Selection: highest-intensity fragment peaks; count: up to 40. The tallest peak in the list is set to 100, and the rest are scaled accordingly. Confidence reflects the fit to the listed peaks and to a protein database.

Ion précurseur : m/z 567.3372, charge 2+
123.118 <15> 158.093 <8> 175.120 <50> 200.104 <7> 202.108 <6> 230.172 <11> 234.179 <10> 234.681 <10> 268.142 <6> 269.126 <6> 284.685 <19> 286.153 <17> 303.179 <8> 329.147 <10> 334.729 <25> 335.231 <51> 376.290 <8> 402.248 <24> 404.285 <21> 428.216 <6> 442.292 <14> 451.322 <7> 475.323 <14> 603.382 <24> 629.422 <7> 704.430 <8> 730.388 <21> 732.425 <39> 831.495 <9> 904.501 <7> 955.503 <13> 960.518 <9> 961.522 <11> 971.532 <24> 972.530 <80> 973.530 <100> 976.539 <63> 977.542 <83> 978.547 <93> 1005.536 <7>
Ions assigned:
175.120 → y1 +R
303.179 → y2 +Q
402.248 → y3 +V
730.388 → y6 +AQE
404.285 → b1 +(tmtpro)-V
475.323 → b2 +A
603.382 → b3 +Q
732.425 → b4 +E
831.495 → b5 +V
158.093 → y1-NH3
286.153 → y2-NH3
376.290 → a1
704.430 → a4
329.147 → internal AQE
428.216 → internal AQEV
Top candidate: (tmtpro)-VAQEVQR - near certain
Molecular formula: C42[13C]7H85N13[15N]2O15
Matched intensity: 28%
Backbone bonds with an ion: 6 of 6
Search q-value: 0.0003
Protein match: Negative elongation factor D (Nelfcd, Q922L6)
Protein positions: 262-268
Order taken from the database: none

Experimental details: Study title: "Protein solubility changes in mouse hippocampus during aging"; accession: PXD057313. The specimen is from Mus musculus. Experimental condition: run type: fraction series; material: hippocampus; fraction: 27. Proteolytic enzyme: trypsin. Spectra were acquired by HCD fragmentation; the instrument was Orbitrap Exploris 480.